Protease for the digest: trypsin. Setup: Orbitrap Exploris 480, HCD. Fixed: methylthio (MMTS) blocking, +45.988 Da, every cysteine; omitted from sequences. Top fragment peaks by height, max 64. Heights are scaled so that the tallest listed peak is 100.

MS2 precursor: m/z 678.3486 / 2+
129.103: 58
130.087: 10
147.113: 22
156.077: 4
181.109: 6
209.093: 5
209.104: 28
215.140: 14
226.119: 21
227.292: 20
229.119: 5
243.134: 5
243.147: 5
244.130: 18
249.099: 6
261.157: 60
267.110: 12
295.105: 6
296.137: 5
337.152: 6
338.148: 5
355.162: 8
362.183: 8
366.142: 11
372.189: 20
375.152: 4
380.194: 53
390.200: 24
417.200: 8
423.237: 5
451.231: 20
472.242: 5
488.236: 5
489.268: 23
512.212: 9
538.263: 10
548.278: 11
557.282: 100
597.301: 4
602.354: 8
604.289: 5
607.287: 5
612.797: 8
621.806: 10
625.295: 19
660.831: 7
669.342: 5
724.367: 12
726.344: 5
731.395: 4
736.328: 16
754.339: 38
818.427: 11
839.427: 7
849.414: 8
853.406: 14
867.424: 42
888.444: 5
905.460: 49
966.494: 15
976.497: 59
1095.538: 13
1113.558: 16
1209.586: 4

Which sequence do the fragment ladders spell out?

For the precursor at m/z 678.3486 in charge state 2+, the neutral mass is 1354.683 Da.

Reading from the C-terminal end, the y series starts at water plus a proton (19.018):
y1 147.113: +128.095 = K
y2 261.157: +114.044 = N
y3 390.200: +129.043 = E
y4 489.268: +99.068 = V
y5 602.354: +113.086 = L/I
y6 731.395: +129.041 = E
y7 818.427: +87.032 = S
y8 905.460: +87.033 = S
y9 976.497: +71.037 = A
y10 1113.558: +137.061 = H
Last y ion to whole peptide (MH+): 242.13 = a gap, perhaps E + L/I, or K + N

The b series goes from the N-terminus, and its starting value is a proton (1.007):
b2 243.134: +242.127 = a gap, perhaps E + L/I, or K + N
b3 380.194: +137.060 = H
b4 451.231: +71.037 = A
b5 538.263: +87.032 = S
b6 625.295: +87.032 = S
b7 754.339: +129.044 = E
b8 867.424: +113.085 = L/I
b9 966.494: +99.070 = V
b10 1095.538: +129.044 = E
b11 1209.586: +114.048 = N
What is left from the last b ion to MH+ less water: 128.09 = K

Together the steps give [gap 242.127]HASSELVENK, with each open stretch written as its mass. Read L as L or I.

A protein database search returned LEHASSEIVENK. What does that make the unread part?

The gap of 242.127 is LE, calculated 242.127.
Calculated mass 1354.673 Da; observed 1354.683 Da.

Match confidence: 90%
Peak annotations: y10^2 557.282; y2 261.157; y9 976.497; y1-18 129.103; b3 380.194; y8 905.460; b8 867.424; b7 754.339; int. HA 209.104; y3 390.200; y4 489.268; y1 147.113; b4 451.231; y3-18 372.189; b6 625.295; y2-17 244.130; y10 1113.558; b7-18 736.328; b9 966.494; a2 215.140; b10 1095.538; int. EH 267.110; y7 818.427; y11^2 621.806; b5 538.263; y1-17 130.087; b3-18 362.183; y5 602.354; y11-18^2 612.797; int. SSEI 417.200; b8-18 849.414; a8 839.427; int. EH-18 249.099; int. HA-28 181.109; a4 423.237; int. VE 229.119; int. HAS 296.137; a7 726.344; y4-17 472.242; precursor-18^2 669.342; b2 243.134; int. EHA 338.148; b6-18 607.287; y2-18 243.147; b11 1209.586; y6 731.395; int. ASSE 375.152; a6 597.301